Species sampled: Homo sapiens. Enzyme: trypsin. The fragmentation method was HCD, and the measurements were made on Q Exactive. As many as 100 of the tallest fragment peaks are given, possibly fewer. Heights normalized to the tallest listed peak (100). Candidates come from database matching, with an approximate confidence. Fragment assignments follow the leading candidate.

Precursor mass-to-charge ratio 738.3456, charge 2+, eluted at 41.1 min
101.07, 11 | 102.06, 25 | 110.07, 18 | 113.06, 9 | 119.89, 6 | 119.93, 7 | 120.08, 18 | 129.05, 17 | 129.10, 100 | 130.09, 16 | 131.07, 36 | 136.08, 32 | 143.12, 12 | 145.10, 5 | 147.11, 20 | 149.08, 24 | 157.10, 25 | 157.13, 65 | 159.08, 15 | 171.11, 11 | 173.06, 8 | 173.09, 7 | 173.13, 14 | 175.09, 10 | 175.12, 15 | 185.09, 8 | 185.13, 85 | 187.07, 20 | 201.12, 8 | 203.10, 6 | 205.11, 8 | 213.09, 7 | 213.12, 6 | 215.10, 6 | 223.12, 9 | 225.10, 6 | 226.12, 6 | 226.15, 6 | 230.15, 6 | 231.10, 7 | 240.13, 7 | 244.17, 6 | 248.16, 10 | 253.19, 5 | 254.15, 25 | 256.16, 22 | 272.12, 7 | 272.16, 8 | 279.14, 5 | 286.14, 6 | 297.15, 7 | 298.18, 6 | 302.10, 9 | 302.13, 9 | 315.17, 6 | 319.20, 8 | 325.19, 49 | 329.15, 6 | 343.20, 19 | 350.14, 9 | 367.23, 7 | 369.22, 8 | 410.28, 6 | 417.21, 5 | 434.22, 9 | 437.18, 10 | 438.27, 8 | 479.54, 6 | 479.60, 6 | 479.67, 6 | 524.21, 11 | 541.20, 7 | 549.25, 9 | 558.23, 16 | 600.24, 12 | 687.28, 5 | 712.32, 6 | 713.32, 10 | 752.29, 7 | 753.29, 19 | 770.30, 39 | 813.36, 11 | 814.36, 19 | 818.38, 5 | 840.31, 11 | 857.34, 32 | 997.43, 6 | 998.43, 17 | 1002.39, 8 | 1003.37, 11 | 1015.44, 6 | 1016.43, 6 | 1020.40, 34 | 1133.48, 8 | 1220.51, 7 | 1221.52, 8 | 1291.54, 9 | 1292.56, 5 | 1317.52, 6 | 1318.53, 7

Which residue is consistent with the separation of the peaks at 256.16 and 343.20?
Gap 87.04: serine (S), residue mass 87.03.

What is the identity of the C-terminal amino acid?
It is asparagine (N).

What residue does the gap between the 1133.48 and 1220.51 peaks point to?
Difference 87.03, in line with serine (S) (residue mass 87.03).

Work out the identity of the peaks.
558.23: y(5)
770.30: y(7) +PD
857.34: y(8) +S
1020.40: y(9) +Y
1133.48: y(10) +I
1220.51: y(11) +S
185.13: b(2) +AL
256.16: b(3) +A
343.20: b(4) +S
541.20: y(5)-17
840.31: y(8)-17
1002.39: y(9)-18
1003.37: y(9)-17
325.19: b(4)-18
438.27: b(5)-18
157.13: a(2)
254.15: internal-LAS-18
272.16: internal-LAS
350.14: internal-PDH
437.18: internal-SPDH
524.21: internal-PDHSS
110.07: immonium H
136.08: immonium Y
1221.52: y(11) M+1

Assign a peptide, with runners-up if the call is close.
ALASIYSPDHSSNN
Match probability: 99%

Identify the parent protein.
Transcription factor E2-alpha (TCF3, P15923), residues 335 to 348.

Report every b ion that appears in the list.
b2, b3 and b4.

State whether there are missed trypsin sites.
No missed sites.

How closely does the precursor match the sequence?
Theoretical m/z 738.3417; mass error +5.3 ppm.